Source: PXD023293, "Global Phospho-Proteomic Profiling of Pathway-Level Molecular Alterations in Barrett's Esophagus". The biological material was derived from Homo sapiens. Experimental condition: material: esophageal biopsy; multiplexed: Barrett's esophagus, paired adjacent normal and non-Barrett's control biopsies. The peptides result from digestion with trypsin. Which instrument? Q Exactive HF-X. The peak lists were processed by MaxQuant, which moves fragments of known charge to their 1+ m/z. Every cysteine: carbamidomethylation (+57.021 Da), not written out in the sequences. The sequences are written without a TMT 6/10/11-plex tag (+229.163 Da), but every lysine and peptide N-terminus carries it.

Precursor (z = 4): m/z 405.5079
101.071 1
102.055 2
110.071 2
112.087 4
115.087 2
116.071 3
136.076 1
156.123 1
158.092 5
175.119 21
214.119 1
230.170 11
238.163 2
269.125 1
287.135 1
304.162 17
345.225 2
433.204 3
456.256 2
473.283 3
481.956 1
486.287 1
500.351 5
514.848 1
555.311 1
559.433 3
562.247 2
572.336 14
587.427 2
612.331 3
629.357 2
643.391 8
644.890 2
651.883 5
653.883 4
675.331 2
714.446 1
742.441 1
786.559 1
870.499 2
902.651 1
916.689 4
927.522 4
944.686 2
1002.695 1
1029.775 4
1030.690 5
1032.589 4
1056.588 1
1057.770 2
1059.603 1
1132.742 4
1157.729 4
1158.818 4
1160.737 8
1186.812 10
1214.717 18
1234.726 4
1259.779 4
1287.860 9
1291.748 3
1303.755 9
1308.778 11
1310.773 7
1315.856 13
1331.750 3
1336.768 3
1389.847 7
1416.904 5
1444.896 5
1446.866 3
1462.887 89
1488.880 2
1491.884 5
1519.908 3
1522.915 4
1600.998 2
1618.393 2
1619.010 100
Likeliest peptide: KKLEEER
Est. probability: 0.65
Other contenders: KKIEEER 0.35
Labelled peaks (top candidate): 175.12 y1 | 304.16 y2 | 433.20 y3 | 562.25 y4 | 675.33 y5 | 1032.59 y6 | 587.43 b1 | 944.69 b2 | 1057.77 b3 | 1186.81 b4 | 1315.86 b5 | 1444.90 b6 | 158.09 y1-NH3 | 287.14 y2-NH3 | 714.45 b6-NH3^2+ | 559.43 a1 | 916.69 a2 | 1029.78 a3 | 1158.82 a4 | 1287.86 a5 | 1416.90 a6 | 1619.01 prec | 102.06 imm. E | 112.09 imm. R-NH3 | 230.17 whole tag